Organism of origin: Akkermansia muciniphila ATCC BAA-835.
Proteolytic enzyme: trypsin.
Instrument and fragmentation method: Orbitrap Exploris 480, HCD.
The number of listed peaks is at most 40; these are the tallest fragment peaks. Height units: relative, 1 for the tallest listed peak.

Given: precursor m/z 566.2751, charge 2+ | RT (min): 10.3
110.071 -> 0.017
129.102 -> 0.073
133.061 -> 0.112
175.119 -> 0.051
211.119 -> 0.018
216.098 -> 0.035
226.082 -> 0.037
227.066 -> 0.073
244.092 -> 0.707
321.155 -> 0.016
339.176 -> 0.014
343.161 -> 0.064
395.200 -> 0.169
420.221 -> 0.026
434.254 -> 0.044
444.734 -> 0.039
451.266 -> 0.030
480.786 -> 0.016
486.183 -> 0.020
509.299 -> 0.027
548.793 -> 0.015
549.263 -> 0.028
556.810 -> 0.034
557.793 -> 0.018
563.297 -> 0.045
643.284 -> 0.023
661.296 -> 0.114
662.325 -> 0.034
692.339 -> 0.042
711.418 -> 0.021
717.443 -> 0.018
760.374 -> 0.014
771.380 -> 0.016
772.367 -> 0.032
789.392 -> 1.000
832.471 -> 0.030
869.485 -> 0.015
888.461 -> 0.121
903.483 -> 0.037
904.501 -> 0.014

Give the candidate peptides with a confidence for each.
DQVPEEMRK, 99%

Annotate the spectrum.
434.254 -> y3, 563.297 -> y4, 692.339 -> y5, 789.392 -> y6, 395.200 -> y6^2, 888.461 -> y7, 444.734 -> y7^2, 244.092 -> b2, 343.161 -> b3, 129.102 -> y1-H2O, 771.380 -> y6-H2O, 772.367 -> y6-NH3, 226.082 -> b2-H2O, 227.066 -> b2-NH3, 216.098 -> a2, 643.284 -> internal PEEMR

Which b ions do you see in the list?
b2 and b3.

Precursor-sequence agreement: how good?
Error in ppm: -3.0 (calculated m/z 566.2768).

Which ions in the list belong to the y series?
y3, y4, y5, y6 and y7.

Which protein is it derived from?
Sulfatase (Amuc_1074, B2UR15), residues 263 to 271.